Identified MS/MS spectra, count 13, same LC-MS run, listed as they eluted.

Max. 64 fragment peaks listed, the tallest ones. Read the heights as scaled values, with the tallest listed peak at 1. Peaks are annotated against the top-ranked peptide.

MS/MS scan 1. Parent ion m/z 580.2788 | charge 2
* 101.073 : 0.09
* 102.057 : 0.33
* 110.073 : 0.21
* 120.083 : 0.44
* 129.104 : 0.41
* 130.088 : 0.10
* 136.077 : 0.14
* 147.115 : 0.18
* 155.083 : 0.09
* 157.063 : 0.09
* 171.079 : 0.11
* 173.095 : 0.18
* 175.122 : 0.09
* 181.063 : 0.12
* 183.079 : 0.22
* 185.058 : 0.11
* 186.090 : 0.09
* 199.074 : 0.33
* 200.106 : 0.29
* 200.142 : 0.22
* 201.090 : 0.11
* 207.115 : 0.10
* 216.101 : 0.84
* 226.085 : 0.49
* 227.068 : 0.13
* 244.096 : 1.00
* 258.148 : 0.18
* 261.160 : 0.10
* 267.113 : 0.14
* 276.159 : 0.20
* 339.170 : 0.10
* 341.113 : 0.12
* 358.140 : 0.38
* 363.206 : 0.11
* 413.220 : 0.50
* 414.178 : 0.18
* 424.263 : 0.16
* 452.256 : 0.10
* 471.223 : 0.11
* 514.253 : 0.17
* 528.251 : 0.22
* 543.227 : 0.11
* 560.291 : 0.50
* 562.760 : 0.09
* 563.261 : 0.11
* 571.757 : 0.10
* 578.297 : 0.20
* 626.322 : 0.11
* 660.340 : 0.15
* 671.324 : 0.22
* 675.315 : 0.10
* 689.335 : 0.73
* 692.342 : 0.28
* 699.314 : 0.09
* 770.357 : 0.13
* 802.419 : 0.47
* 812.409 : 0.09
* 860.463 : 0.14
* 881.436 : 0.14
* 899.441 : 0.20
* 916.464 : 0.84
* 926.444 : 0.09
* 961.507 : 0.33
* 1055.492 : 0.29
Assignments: b2+ (244.096), a2+ (216.101), y7+ (916.464), y5+ (689.335), y4+ (560.291), y3+ (413.220), b2-H2O+ (226.085), y6+ (802.419), Imm-F (120.083), y1-H2O+ (129.104), b3+ (358.140), Imm-E (102.057), y5-H2O+ (671.324), Imm-H (110.073), y7-NH3+ (899.441), y2+ (276.159), y2-H2O+ (258.148), y1+ (147.115), y8-H2O++ (514.253), int(HE) (267.113), b2-NH3+ (227.068), b3-NH3+ (341.113), b4+ (471.223), int(EFHE) (543.227), y1-NH3+ (130.088)
Suggested sequence: NENIEFHEK
Confidence in the match: 0.99
Probable co-eluting peptide: EAVKESPASFNSQTSR [z=3] - y1+ (175.122), b2+ (201.090), y3+ (363.206), y5+ (578.297), y6+ (692.342), y8+ (926.444)

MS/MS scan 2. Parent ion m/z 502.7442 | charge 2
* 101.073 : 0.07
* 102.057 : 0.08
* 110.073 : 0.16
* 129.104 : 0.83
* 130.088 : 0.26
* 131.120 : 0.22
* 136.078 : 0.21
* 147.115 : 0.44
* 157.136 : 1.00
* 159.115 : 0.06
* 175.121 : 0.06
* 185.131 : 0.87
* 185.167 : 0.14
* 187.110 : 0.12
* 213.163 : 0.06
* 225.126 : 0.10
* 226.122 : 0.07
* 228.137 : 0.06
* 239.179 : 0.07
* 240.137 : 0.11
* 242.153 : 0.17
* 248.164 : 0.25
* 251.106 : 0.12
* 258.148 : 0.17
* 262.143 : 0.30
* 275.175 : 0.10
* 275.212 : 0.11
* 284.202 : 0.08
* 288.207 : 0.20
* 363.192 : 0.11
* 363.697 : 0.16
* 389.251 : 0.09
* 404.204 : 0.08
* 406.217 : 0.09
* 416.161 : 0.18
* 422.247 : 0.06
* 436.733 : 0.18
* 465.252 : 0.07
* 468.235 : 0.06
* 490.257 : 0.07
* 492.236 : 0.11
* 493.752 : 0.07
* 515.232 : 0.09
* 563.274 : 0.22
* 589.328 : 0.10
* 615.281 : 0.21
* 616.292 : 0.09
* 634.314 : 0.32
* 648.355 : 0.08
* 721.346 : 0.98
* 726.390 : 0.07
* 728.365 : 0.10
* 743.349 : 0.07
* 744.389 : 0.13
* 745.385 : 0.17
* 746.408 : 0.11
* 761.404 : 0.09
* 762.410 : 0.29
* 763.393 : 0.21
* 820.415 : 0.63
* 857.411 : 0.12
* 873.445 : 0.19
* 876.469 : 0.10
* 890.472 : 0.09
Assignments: y1-H2O+ (129.104), y1+ (147.115), y2+ (262.143), y1-NH3+ (130.088), Imm-Y (136.078), b3+ (416.161), y6++ (363.697), Imm-H (110.073), a2+ (251.106), y5+ (589.328), b4+ (515.232), y6+ (726.390), y4+ (490.257), b6+ (743.349)
Suggested sequence: DYHVIDDK
Confidence in the match: 0.99

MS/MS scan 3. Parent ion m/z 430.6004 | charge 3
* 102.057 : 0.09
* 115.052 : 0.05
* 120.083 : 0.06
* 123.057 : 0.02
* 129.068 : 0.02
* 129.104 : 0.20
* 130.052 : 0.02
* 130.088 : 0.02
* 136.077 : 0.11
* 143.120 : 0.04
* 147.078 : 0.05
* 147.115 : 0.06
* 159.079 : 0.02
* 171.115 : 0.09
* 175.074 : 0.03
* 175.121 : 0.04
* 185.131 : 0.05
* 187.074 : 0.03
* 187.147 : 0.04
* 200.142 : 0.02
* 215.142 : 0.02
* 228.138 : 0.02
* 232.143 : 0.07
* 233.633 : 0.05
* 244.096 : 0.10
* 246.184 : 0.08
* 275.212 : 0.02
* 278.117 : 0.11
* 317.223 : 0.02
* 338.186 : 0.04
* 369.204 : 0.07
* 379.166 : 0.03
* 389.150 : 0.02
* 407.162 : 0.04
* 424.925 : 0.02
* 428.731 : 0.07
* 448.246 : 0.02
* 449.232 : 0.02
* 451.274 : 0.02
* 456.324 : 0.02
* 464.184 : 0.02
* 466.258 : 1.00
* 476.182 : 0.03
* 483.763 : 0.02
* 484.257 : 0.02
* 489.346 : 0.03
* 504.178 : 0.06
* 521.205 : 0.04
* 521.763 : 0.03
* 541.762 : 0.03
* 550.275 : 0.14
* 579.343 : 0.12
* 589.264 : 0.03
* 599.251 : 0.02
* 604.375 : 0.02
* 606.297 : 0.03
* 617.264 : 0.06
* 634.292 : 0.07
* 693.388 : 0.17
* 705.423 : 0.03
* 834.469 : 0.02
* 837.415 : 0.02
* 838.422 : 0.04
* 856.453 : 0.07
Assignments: y1-H2O+ (129.104), Imm-E (102.057), y1+ (147.115), y4+ (489.346), y6+ (705.423), y5+ (604.375), b4+ (456.324), y7+ (834.469), y1-NH3+ (130.088), y2+ (275.212), precursor-NH3+++ (424.925)
Suggested sequence: KITLETDTLKK
Confidence in the match: 0.90

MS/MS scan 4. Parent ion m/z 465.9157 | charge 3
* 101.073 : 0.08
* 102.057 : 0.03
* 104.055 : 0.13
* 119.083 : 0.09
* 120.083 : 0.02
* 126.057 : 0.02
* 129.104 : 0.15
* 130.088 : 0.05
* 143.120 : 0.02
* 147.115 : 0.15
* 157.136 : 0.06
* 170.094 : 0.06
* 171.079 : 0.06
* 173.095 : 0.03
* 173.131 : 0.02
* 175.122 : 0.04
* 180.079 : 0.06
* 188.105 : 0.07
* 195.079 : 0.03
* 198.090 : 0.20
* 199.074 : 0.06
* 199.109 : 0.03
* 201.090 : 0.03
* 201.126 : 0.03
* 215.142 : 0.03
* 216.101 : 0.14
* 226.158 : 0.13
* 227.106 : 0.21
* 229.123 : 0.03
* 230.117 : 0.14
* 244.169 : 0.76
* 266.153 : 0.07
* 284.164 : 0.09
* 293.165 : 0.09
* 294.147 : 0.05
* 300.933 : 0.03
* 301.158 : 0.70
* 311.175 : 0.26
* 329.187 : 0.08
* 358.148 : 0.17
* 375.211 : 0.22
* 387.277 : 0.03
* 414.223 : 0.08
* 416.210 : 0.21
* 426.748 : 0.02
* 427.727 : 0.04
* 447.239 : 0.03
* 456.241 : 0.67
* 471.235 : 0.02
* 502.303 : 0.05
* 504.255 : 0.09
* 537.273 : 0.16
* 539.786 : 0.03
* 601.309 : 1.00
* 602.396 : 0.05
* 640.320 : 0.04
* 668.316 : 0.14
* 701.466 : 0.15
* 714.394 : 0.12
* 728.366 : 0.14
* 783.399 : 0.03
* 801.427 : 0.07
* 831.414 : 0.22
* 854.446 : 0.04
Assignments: y1-H2O+ (129.104), y1+ (147.115), y1-NH3+ (130.088), y8++ (427.727), y8+ (854.446), a1+ (102.057), y7+ (783.399), a2+ (173.095), b2+ (201.090), y10-H2O++ (539.786)
Suggested sequence: EAVEIAEEHAGLK
Confidence in the match: 0.90
Probable co-eluting peptide: QSIPEMPK [z=2] - b2+ (216.101), y2+ (244.169), b3+ (329.187), y3+ (375.211), y4+ (504.255), y5+ (601.309), y6+ (714.394), y7+ (801.427)

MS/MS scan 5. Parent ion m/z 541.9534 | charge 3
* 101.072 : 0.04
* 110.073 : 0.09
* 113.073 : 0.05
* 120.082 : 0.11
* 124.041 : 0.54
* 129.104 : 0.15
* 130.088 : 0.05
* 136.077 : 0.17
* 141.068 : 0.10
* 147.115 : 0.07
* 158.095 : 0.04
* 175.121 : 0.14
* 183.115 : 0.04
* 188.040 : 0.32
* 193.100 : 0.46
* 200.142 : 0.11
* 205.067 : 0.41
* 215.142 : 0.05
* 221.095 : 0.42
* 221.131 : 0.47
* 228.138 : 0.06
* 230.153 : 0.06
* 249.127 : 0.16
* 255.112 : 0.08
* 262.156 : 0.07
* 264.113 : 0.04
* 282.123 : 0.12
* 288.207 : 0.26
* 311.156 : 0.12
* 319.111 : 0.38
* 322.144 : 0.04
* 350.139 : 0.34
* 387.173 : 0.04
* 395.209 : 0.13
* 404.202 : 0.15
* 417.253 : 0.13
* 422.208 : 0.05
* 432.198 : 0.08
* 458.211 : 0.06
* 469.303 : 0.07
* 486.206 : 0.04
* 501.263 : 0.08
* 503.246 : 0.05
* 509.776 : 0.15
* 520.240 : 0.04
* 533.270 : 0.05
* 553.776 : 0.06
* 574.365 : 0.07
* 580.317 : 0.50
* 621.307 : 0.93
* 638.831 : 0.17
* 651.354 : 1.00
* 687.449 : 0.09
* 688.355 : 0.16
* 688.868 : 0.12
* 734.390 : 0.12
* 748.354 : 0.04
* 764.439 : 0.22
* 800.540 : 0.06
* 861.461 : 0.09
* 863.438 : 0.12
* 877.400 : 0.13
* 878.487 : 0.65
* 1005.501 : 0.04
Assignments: a2+ (221.131), y11++ (638.831), y12++ (688.355), b2+ (249.127), y1+ (175.121), y7+ (877.400), Imm-F (120.082), y2+ (262.156), y9++ (553.776), y8++ (503.246), y4+ (520.240), y8+ (1005.501), y6+ (748.354), y1-NH3+ (158.095)
Suggested sequence: TFVGLTKEEVEESR
Confidence in the match: 0.90
Probable co-eluting peptide: GM[+15.9949]NLAYELR [z=2] - b2+ (205.067), y2+ (288.207), b3+ (319.111), y3+ (417.253), b4+ (432.198), y4+ (580.317), y5+ (651.354), y6+ (764.439), y7+ (878.487)

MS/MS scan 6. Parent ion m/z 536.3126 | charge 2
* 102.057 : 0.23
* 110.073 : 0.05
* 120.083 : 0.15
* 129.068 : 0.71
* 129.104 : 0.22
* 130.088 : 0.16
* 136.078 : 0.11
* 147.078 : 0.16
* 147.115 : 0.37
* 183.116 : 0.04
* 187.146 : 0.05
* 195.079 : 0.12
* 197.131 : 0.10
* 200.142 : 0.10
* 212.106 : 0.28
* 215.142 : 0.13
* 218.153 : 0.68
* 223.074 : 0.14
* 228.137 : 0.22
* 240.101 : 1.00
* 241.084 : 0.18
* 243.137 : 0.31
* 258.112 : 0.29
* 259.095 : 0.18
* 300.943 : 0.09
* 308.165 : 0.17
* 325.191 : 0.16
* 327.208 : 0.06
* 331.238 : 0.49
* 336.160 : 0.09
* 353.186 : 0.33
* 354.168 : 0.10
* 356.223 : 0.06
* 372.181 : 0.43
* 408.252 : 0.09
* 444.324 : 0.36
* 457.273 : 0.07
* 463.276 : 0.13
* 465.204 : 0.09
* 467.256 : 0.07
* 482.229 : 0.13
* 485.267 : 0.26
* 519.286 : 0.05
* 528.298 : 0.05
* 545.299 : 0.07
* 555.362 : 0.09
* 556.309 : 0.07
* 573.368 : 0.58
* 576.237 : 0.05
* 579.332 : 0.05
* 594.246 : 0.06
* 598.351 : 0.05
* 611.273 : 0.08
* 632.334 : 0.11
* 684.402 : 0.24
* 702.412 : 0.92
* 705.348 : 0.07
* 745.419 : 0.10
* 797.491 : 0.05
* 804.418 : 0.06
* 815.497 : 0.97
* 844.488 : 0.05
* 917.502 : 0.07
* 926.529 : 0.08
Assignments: y1+ (147.115), b2+ (228.137), y1-H2O+ (129.104), y1-NH3+ (130.088), y6+ (632.334), y7+ (745.419), a2+ (200.142), y5+ (545.299), b3+ (327.208), y8+ (844.488)
Suggested sequence: LNVLSPVDSK
Confidence in the match: 0.90
Probable co-eluting peptide: LTVQHILVADEATAK [z=3] - b2+ (215.142), y2+ (218.153), y5+ (519.286), b5+ (579.332), y7+ (705.348), y8+ (804.418), y9+ (917.502)

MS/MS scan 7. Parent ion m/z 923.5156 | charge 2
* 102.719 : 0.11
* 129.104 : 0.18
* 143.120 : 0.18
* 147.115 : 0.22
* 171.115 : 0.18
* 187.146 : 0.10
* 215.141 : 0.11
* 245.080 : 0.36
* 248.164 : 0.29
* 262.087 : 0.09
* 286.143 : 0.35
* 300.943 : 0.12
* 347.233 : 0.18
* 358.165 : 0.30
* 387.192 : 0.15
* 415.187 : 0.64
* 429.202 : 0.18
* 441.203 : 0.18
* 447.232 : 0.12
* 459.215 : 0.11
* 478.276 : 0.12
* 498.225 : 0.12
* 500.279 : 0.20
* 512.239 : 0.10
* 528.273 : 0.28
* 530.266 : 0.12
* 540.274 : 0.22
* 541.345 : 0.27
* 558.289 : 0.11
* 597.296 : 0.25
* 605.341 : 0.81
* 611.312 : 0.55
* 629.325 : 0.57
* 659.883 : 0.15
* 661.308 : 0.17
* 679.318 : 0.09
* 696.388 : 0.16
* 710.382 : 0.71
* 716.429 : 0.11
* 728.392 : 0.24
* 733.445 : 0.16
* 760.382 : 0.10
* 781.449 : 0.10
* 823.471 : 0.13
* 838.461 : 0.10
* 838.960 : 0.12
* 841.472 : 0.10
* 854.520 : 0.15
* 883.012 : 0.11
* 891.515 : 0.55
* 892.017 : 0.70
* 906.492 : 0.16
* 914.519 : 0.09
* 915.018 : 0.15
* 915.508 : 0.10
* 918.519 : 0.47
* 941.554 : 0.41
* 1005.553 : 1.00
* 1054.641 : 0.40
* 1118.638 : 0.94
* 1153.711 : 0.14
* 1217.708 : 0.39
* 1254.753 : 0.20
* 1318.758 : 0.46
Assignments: y9+ (1005.553), y10+ (1118.638), y5+ (605.341), b7-H2O+ (710.382), precursor-CH4SO++ iso1 (892.017), b4+ (415.187), b6+ (629.325), b6-H2O+ (611.312), precursor-CH4SO++ (891.515), y8+ (918.519), y12+ (1318.758), y9-CH4SO+ (941.554), y10-CH4SO+ (1054.641), y11+ (1217.708), int(DE) (245.080), b3+ (286.143), int(DEL) (358.165), y2+ (248.164), b5+ (528.273), y5-CH4SO+ (541.345), b7+ (728.392), y1+ (147.115), y12-CH4SO+ (1254.753), a5+ (500.279), a2+ (143.120), y1-H2O+ (129.104), b2+ (171.115), a4+ (387.192), y8-CH4SO+ (854.520), y12++ (659.883), y11-CH4SO+ (1153.711), b8-H2O+ (823.471), y15++ iso1 (838.960), int(LT) (215.141), y13++ (716.429), int(DELT) (459.215), y15++ (838.461), int(LT-CO) (187.146), b8+ (841.472)
Suggested sequence: AVDELTVISGQKPM[+15.9949]ITK
Confidence in the match: 0.99

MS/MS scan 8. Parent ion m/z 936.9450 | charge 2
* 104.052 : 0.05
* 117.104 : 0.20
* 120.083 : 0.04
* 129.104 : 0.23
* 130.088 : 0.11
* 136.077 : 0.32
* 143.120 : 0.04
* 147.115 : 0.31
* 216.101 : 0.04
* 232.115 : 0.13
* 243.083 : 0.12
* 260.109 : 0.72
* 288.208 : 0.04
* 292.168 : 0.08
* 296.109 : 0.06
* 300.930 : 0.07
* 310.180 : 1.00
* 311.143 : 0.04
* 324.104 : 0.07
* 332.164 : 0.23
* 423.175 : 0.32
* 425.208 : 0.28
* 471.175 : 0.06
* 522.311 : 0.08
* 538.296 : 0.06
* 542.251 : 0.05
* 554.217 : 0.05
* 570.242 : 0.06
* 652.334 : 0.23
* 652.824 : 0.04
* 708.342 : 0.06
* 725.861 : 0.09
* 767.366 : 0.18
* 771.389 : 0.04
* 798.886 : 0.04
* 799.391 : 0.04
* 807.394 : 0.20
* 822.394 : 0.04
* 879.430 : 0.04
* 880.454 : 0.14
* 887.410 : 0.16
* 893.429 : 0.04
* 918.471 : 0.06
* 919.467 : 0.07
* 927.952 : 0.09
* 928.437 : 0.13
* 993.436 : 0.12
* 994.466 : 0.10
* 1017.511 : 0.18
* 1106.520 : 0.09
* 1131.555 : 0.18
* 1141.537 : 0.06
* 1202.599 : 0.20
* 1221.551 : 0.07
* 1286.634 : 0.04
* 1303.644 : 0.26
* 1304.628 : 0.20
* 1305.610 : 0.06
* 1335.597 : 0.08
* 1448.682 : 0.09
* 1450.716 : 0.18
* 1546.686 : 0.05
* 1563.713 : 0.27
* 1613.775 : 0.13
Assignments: y2+ (310.180), b2+ (260.109), Imm-Y (136.077), b3+ (423.175), y1+ (147.115), y3+ (425.208), b13+ (1563.713), y11+ (1303.644), y1-H2O+ (129.104), y5+ (652.334), y13++ (807.394), y10+ (1202.599), y9+ (1131.555), y6+ (767.366), y8+ (1017.511), y12+ (1450.716), y14++ (887.410), y7+ (880.454), a2+ (232.115), precursor-NH3++ (928.437), y13+ (1613.775), b8+ (993.436), y1-NH3+ (130.088), b9+ (1106.520), y12++ (725.861), b12+ (1448.682), y2-H2O+ (292.168), b11+ (1335.597), b10+ (1221.551), int(C[+57.0215]Y) (324.104), int(C[+57.0215]Y-CO) (296.109), y4+ (538.296), b4+ (570.242), int(C[+57.0215]YF) (471.175), b13-NH3+ (1546.686), a4+ (542.251), y13-NH3++ iso1 (799.391), y13-NH3++ (798.886), Imm-F (120.083), int(YF) (311.143)
Suggested sequence: VC[+57.0215]YFTANHIDNIDYK
Confidence in the match: 0.99

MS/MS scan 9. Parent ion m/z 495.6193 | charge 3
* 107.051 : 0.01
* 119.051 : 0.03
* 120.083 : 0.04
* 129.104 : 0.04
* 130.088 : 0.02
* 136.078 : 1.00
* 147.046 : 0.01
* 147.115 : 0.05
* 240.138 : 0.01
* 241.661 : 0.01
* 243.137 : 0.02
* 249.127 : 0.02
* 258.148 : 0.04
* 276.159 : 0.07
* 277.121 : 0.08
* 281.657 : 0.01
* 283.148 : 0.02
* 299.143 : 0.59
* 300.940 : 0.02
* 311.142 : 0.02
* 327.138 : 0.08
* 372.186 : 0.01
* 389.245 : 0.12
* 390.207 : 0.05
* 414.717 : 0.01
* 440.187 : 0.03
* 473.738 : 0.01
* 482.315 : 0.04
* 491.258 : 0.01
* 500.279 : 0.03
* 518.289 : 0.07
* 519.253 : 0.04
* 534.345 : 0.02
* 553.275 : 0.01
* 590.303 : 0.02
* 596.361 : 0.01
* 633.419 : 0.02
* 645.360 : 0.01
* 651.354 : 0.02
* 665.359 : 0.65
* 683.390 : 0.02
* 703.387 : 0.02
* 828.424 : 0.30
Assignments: Imm-F (120.083), y4+ (482.315), b3-H2O+ (283.148), b6+ (590.303), y6+ (683.390), b7+ (703.387), y5+ (596.361), y4++ (241.661)
Suggested sequence: GKDFAAIVSNPPIR
Confidence in the match: 0.90
Probable co-eluting peptide: YYFELEK [z=2] - y1+ (147.115), y2+ (276.159), b2+ (327.138), y3+ (389.245), y4+ (518.289), y5+ (665.359), y6+ (828.424)

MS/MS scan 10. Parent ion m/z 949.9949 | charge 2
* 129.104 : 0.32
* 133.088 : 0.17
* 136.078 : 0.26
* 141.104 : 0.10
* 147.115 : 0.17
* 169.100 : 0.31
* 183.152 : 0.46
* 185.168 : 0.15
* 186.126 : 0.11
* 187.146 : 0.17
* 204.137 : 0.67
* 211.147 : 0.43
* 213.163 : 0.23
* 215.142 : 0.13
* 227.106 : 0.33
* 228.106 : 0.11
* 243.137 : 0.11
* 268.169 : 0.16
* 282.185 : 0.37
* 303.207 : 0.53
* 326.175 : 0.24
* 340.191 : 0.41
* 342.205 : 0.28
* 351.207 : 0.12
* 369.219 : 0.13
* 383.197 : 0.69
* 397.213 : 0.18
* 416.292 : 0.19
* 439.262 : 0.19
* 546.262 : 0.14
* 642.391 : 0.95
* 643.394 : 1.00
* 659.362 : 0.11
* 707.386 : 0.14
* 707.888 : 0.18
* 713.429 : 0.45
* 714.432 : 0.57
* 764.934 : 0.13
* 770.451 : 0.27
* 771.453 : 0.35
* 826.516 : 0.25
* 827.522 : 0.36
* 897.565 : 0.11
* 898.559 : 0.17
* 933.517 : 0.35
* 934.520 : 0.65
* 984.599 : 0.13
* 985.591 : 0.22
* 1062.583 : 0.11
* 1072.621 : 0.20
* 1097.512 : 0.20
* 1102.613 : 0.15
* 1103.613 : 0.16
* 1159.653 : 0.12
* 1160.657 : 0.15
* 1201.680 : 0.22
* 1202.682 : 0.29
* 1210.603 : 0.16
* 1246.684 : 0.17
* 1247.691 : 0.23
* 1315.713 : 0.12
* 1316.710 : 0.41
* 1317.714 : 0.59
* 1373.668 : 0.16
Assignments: y1-H2O+ (129.104), b3+ (342.205), Imm-Y (136.078), b2+ (213.163), y9+ (1097.512), y1+ (147.115), y11+ (1373.668), y10+ (1210.603), a2+ (185.168)
Suggested sequence: VLELAYLNSNYQTGWK
Confidence in the match: 0.85

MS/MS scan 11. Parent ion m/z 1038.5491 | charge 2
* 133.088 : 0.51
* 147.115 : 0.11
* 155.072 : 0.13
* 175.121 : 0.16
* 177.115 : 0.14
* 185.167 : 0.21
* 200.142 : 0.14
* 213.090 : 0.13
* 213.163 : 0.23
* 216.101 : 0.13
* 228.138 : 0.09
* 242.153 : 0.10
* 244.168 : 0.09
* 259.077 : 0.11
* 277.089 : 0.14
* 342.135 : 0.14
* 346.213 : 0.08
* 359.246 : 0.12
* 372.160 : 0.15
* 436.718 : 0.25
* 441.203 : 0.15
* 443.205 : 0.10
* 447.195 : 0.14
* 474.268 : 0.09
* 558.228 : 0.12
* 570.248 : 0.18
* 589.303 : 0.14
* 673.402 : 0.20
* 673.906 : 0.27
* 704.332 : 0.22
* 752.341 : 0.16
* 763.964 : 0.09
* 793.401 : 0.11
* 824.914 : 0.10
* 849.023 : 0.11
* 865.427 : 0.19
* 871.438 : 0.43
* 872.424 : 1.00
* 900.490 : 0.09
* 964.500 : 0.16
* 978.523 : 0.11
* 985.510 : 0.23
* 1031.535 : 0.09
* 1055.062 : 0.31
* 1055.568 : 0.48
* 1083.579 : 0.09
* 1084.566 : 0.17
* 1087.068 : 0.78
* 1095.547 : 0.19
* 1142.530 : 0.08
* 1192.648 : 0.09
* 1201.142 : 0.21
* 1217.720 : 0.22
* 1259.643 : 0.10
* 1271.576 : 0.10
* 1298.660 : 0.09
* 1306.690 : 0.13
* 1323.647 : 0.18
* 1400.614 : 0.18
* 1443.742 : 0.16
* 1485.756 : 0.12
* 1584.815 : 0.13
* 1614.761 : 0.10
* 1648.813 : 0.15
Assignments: b2+ (213.163), a2+ (185.167), y7+ (865.427), y9+ (1095.547), y11+ (1323.647), y6+ (752.341), y8+ (964.500), y14+ (1648.813), y14-CH4SO+ (1584.815), y1+ (147.115), y14++ (824.914), y2+ (244.168), y9-CH4SO+ (1031.535)
Suggested sequence: IVTNPDIDLMVLDVM[+15.9949]M[+15.9949]PK
Confidence in the match: 0.90

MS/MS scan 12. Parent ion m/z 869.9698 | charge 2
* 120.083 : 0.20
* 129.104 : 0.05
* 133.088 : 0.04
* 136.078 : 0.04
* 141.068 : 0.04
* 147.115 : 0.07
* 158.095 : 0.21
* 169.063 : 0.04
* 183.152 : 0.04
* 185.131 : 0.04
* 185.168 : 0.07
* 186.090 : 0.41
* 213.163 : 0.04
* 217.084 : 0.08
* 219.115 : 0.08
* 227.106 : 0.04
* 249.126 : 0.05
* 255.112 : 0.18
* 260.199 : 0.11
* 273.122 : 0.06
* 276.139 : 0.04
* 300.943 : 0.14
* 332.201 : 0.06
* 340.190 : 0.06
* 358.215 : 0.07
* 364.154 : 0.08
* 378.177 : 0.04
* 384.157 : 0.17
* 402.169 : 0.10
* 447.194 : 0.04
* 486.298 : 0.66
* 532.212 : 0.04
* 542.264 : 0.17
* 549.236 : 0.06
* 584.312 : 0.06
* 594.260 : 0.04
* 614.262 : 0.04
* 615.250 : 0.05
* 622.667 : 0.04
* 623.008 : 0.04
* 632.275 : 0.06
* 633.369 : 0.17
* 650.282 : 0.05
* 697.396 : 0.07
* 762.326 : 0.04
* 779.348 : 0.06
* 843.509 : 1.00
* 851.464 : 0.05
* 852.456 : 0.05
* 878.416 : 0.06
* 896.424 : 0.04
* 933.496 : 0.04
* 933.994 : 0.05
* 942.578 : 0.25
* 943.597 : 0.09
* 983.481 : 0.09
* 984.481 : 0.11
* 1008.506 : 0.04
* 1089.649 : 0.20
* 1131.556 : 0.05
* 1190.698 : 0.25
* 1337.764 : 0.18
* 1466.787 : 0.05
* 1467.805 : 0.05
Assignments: y7+ (843.509), y4+ (486.298), b2+ (186.090), y8+ (942.578), y10+ (1190.698), a2+ (158.095), Imm-F (120.083), y9+ (1089.649), b3-H2O+ (255.112), y11+ (1337.764), b4-H2O+ (384.157), y5+ (633.369), y2+ (260.199), b4+ (402.169), int(SEF) (364.154), int(SE) (217.084), int(PLF) (358.215), int(PLFPEI) (697.396), y1+ (147.115), b5+ (549.236), int(PLFPE) (584.312), int(PEI) (340.190), b7-H2O+ (779.348), b3+ (273.122), b8-H2O+ (878.416), b6-H2O+ (632.275), y1-H2O+ (129.104), b6+ (650.282), int(FT) (249.126), b8+ (896.424), b2-NH3+ (169.063), int(PE) (227.106), b5-NH3+ (532.212)
Suggested sequence: NASEFTFVPLFPEIK
Confidence in the match: 0.99

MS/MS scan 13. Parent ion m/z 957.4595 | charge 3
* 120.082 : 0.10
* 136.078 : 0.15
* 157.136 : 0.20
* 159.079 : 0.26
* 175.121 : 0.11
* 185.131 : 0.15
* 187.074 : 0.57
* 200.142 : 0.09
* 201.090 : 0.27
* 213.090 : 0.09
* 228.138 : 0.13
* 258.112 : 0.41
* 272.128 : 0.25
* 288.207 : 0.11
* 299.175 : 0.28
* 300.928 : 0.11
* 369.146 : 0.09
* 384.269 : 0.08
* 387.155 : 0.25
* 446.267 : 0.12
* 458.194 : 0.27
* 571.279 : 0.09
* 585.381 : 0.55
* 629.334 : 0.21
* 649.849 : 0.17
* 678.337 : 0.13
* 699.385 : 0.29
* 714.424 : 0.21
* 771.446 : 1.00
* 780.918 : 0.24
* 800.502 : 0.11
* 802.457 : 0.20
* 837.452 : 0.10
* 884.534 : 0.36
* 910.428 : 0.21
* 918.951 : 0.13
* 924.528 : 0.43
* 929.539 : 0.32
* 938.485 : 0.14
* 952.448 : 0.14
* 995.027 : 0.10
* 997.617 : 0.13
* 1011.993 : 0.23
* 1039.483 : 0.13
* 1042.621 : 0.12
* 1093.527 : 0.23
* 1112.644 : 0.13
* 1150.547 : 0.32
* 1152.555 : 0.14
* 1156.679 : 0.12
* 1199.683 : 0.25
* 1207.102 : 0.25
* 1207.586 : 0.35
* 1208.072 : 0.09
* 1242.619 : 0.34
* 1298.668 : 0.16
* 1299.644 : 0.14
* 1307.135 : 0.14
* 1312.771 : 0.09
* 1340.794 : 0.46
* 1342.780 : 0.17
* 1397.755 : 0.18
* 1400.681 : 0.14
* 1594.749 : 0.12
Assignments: b2+ (187.074), b3+ (258.112), y20++ (1242.619), y18++ (1150.547), int(ALN) (299.175), b5+ (458.194), a2+ (159.079), b4+ (387.155), int(AAE) (272.128), y17++ (1093.527), y16++ (1011.993), y7+ (910.428), Imm-Y (136.078), y10+ (1299.644), y9+ (1152.555), y11+ (1400.681), y21++ (1307.135), y5+ (678.337), y8+ (1039.483), y15++ (918.951), y13+ (1594.749), y1+ (175.121), Imm-F (120.082), b4-H2O+ (369.146), b6+ (571.279)
Suggested sequence: DAAEALNYWIEGHTFLETMNQFNR
Confidence in the match: 0.99

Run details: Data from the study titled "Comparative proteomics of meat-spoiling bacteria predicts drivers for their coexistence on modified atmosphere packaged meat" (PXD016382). Sample details: material: bacterial cells; medium: meat simulation medium; time: exponential growth phase. Protease for the digest: trypsin. The peptide ions were fragmented by HCD; the mass spectrometer was Q Exactive HF-X.